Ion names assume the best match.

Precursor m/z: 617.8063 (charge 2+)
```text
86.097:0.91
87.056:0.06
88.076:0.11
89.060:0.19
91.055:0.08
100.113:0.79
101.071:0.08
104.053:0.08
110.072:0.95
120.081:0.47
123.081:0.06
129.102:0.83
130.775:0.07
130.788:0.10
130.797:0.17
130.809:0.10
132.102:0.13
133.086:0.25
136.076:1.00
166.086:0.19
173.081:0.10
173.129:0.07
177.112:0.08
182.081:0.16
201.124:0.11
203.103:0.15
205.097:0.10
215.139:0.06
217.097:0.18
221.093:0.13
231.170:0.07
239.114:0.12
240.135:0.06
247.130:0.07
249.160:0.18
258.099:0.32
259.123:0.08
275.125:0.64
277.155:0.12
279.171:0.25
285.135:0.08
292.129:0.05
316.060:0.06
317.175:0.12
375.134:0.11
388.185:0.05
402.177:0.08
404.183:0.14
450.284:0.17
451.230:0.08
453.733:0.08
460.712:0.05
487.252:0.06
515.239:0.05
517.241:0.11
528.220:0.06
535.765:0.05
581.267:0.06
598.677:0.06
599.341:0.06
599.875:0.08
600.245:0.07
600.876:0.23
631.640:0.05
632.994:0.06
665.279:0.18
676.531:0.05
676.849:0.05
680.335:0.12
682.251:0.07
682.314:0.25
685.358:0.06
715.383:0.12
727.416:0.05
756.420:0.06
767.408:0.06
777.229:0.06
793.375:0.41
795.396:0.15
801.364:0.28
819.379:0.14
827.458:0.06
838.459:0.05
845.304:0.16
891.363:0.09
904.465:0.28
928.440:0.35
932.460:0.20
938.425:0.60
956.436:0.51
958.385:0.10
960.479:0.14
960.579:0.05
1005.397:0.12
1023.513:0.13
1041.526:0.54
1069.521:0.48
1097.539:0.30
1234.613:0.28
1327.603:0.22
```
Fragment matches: imm L/I (86.097) | imm Q (101.071) | imm H (110.072) | imm F (120.081) | imm Y (136.076) | y1 (166.086) | a2 (247.130) | b2 (275.125) | y4-NH3^2 (277.155) | y2 (279.171) | int(HF) (285.135) | b6-H2O^2 (388.185) | b3-H2O (404.183) | int(HFQD) (528.220) | b5 (665.279) | y5 (685.358) | b6 (793.375) | y6-H2O (795.396) | a7 (928.440) | b7-H2O (938.425) | b7 (956.436) | y7 (960.479) | a8 (1041.526) | b8 (1069.521) | y8 (1097.539)
Peptide: HHFQDKYLF (secure, 99%)
Modified residues: none; Molecular formula: C60H79N15O14; Source protein: Rap guanine nucleotide exchange factor 4 (RAPGEF4, Q8WZA2); Protein positions: 278-286; Order not fixed by the main ion series: F3-Q4

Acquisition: The sample was taken from Homo sapiens. The sample: material: lung tumor tissue; clinical group: non-small cell lung carcinoma; extract: MHC class I immunoprecipitation (W6/32), eluted peptides. Data were acquired on peptides that had not been treated with a protease. Data were collected on orbitrap.